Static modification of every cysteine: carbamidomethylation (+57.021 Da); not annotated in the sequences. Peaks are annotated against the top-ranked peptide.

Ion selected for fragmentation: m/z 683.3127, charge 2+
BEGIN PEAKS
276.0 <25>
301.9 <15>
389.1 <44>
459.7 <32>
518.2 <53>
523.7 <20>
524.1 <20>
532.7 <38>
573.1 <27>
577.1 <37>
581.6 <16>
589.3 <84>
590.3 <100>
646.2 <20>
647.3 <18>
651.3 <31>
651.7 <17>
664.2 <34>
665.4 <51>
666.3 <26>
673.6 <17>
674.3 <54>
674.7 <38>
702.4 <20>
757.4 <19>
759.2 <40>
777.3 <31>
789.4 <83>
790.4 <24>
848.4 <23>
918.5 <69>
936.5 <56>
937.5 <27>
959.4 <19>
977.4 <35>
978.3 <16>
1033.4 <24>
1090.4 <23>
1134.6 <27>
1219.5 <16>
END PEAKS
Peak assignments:
276.0 y2 +EK
389.1 y3 +I
518.2 y4 +E
589.3 y5 +A
702.4 y6 +I
789.4 y7 +S
936.5 y8 +M[Oxidation]
532.7 y9^2+ +Q
590.3 y10^2+ +D
301.9 b3 +DAD
577.1 b5 +QM[Oxidation]
664.2 b6 +S
777.3 b7 +I
848.4 b8 +A
977.4 b9 +E
1090.4 b10 +I
1219.5 b11 +E
523.7 y9-H2O^2+
646.2 b6-H2O
959.4 b9-H2O
674.3 p-H2O^2+
790.4 y7 isotope
937.5 y8 isotope
978.3 b9 isotope
Possible peptides: {"DADQM[Oxidation]SIAEIEK": "almost certain, 99%"}
Precursor mass error: -1.5 ppm | Bonds covered: 10 of 11 | Measured neutral mass: 1364.611 Da | Stretches of unproven order: D1-A2

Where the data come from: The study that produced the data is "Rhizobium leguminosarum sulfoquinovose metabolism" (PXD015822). The sample is from Rhizobium cf. leguminosarum. Experimental condition: material: whole cell lysate; treatment: sulfoquinovose. The protease here was trypsin. Acquisition details: instrument LTQ Orbitrap Elite, fragmentation CID. Fragment masses are of low resolution, good to about 0.5 m/z.